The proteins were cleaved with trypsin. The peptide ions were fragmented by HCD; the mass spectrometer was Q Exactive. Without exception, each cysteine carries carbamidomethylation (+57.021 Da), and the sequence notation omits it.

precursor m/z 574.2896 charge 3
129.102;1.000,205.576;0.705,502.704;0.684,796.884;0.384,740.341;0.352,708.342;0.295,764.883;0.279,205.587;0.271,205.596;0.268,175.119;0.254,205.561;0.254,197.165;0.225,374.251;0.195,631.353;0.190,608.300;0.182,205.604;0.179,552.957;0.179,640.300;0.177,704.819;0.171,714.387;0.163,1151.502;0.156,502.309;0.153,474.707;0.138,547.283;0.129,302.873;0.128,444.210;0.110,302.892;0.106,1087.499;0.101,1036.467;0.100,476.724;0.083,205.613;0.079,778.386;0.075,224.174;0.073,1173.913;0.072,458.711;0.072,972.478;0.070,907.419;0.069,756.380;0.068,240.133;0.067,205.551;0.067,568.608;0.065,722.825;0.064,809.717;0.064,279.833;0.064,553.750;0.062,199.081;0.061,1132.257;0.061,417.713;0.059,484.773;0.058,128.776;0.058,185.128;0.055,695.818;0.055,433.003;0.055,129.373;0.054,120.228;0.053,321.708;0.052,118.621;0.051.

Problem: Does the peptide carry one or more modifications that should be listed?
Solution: Yes. Modification(s): oxidation on M9.

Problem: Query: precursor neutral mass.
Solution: Take the m/z, subtract 1.00728, multiply what remains by 3, and you get 1719.847 Da.

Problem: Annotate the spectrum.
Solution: y1 at 175.119; y3 at 374.251; y4 at 502.309; y5 at 631.353; y6 at 778.386; y7 at 907.419; y8 at 1036.467; y9 at 1151.502; y10²⁺ at 640.300; y11²⁺ at 704.819; y12²⁺ at 740.341; y13²⁺ at 796.884; y6-CH4SO at 714.387; y8-CH4SO at 972.478; y9-CH4SO at 1087.499; y10-CH4SO²⁺ at 608.300; y11-H2O²⁺ at 695.818; y12-CH4SO²⁺ at 708.342; y13-CH4SO²⁺ at 764.883; b2-H2O at 224.174; prec-CH4SO³⁺ at 552.957; prec-NH3³⁺ at 568.608; internal-AEKD at 444.210

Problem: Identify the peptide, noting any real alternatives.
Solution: KLAEKDEEM[Oxidation]EQAKR [confident]